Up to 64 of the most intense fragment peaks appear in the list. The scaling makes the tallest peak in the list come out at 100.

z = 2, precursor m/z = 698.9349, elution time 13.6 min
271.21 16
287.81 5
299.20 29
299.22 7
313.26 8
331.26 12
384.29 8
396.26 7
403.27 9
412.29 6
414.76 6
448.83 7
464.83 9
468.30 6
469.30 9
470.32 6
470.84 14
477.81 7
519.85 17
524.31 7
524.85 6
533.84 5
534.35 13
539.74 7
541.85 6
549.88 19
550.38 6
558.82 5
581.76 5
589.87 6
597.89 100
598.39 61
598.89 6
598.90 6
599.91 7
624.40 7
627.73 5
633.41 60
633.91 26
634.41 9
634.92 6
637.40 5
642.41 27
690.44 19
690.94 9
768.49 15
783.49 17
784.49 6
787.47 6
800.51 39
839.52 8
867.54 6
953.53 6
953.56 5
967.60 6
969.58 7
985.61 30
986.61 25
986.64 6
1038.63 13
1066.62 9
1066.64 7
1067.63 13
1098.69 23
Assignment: AGAVIGKGGKNIKAL
How sure: 99%
Alternatives: none close
Calculated monoisotopic mass: 1395.8562 Da; Precursor mass error: -0.7 ppm; Cleavages seen: 9 of 14; Protein match: Heterogeneous nuclear ribonucleoprotein K (HNRNPK, P61978); Cleavage: one end was not made by the enzyme; Residues whose order the peaks leave open: A1-V4, G8-K10
Marked peaks: 597.89 = b13^2+; 633.41 = b14^2+; 800.51 = y8; 985.61 = y10; 299.20 = b4; 1098.69 = y11; 549.88 = y11^2+; 783.49 = y8-NH3; 271.21 = a4; 1038.63 = a12; 331.26 = y3; 464.83 = y9^2+; 1066.62 = b12; 469.30 = b6; 839.52 = b10; 313.26 = y3-H2O; 384.29 = a5; 967.60 = y10-H2O; 784.49 = y8-NH3 isotope; 412.29 = b5; 953.53 = b11; 637.40 = b8-NH3

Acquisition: The sample under study is from Homo sapiens. Experimental condition: material: neural retina; clinical group: healthy (no visual impairment). Digestion of the proteins employed chymotrypsin. The mass spectrometer used for acquisition was timsTOF Pro 2. The fragment scans are low resolution (about ±0.5 m/z).